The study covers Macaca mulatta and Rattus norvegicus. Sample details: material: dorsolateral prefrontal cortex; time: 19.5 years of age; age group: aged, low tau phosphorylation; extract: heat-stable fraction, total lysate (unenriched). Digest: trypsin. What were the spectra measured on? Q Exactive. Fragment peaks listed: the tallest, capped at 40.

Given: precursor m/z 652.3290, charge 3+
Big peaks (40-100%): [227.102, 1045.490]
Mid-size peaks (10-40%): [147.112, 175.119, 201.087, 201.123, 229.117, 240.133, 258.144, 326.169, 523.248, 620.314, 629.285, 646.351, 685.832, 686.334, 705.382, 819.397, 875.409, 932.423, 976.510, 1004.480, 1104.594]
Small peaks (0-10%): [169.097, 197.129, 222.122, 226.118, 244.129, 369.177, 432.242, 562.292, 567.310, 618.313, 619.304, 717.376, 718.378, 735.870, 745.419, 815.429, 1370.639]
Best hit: EKEVVPEVPEEQGSKDR, 0.90
Modified residues: none; Formula: C82H135N23O32; Calculated monoisotopic mass: 1953.9643 Da; Precursor error: +0.4 ppm; Backbone bonds with an ion: 6 of 16; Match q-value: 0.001; Observed mass: 1953.965 Da; Order not shown by the fragments: E1-K2, E3-V5, P6-V8, P9-E10, E11-Q12, G13-D16
Peak assignments: [(1045.49, "y9"), (227.10, "internal PE"), (523.25, "y9++"), (240.13, "b2-H2O"), (326.17, "internal VPE"), (686.33, "y12++ isotope"), (201.12, "internal EV-CO"), (175.12, "y1"), (229.12, "internal EV"), (685.83, "y12++"), (819.40, "y7"), (258.14, "b2"), (562.29, "y5"), (567.31, "b5-H2O"), (369.18, "b3-H2O"), (1370.64, "y12"), (244.13, "internal KD"), (197.13, "internal VP")]